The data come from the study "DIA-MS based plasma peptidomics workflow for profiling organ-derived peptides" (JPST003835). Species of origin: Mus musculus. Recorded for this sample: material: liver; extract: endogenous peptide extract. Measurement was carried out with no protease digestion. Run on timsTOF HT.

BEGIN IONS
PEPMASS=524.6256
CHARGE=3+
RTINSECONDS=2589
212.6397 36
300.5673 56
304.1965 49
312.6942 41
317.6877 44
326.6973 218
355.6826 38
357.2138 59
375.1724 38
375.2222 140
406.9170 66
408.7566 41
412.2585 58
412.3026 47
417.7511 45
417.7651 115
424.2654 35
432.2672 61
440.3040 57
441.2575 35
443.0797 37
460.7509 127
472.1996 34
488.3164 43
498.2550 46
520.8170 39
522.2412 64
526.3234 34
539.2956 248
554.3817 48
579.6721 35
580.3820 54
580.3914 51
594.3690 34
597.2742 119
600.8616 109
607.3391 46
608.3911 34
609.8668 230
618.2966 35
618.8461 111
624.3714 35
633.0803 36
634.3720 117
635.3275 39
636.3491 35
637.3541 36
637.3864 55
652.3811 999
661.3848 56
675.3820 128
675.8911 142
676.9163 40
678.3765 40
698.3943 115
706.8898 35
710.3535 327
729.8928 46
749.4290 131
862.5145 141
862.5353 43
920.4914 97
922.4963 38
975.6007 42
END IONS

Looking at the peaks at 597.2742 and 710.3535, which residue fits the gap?
The interval measures 113.0793 and matches leucine or isoleucine (L/I), residue mass 113.0841.

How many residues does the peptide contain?
Peptide length = 14 residues.

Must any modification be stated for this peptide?
No.

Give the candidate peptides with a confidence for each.
LGRLPDPLLKDMFG 0.99

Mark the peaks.
597.2742: y5, 710.3535: y6, 355.6826: y6++, 920.4914: y8, 460.7509: y8++, 729.8928: y13++, 440.3040: b4, 652.3811: b6, 326.6973: b6++, 749.4290: b7, 375.2222: b7++, 862.5145: b8, 975.6007: b9, 609.8668: b11++, 675.3820: b12++, 634.3720: b6-H2O, 317.6877: b6-H2O++, 600.8616: b11-H2O++, 412.3026: a4, 357.2138: int. LKD, 375.1724: int. KDM, 424.2654: int. GRLP, 522.2412: int. KDMF, 698.3943: int. PLLKDM

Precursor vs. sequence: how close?
Calculation gives m/z 524.6253, hence an error of +0.5 ppm.

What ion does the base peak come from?
The identity of the m/z 652.3811 peak is b6: the first 6 residues (LGRLPD), charge 1+.

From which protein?
Lysosomal acid lipase/cholesteryl ester hydrolase (Lipa, Q9Z0M5), residues 214 to 227.

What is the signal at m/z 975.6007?
It is b9 at m/z 975.6007: the first 9 residues (LGRLPDPLL), charge 1+.